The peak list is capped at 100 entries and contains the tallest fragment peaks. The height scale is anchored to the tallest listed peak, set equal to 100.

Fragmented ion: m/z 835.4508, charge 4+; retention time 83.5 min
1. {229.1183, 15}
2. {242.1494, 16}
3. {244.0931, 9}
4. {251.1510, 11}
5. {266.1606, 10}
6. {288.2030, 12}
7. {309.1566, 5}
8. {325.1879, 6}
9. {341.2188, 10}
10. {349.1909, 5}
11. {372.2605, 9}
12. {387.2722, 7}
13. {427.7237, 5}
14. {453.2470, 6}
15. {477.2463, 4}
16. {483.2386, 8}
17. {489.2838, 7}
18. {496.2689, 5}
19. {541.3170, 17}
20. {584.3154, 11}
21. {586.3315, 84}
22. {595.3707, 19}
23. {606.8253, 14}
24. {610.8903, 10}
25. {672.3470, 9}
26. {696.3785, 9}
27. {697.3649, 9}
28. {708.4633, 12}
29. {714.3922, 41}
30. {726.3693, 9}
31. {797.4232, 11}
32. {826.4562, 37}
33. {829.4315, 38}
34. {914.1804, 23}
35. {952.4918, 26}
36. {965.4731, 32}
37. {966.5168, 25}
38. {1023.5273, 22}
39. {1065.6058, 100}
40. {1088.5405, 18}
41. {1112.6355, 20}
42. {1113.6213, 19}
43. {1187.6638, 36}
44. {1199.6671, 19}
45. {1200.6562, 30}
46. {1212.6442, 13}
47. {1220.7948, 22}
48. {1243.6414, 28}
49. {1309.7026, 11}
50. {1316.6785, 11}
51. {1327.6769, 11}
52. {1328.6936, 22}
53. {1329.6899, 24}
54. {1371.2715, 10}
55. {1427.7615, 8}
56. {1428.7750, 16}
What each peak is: 266.1606 b2 | 288.2030 y2 | 387.2722 y3 | 477.2463 b4-NH3 | 483.2386 b8++ | 595.3707 y5 | 697.3649 b18+++ | 708.4633 y6 | 797.4232 y14++ | 965.4731 b8 | 1065.6058 y19++ | 1187.6638 y21++
Hits:
1. HKDLVEDQPFPGLLRTENLGLEELAHVLR 90%
Calculated mass: 3337.7783 Da | Backbone bonds with an ion: 9 of 28 | Species: Mus musculus | Residues whose order the peaks leave open: H1-K2, D3-Q8, P9-F10, P11-R15, T16-N18, L19-E23, A25-H26, L28-R29

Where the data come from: Sample source (organism): Mus musculus. Nuclear extracts from 50 million cells, sonication and Benzonase digestion, overnight GFP-trap magnetic agarose immunoprecipitation, five washes. Experimental condition: material: nuclear extract; extract: GFP-trap immunoprecipitate. The digesting enzyme was trypsin. Instrument = Q Exactive HF-X; fragmentation = HCD.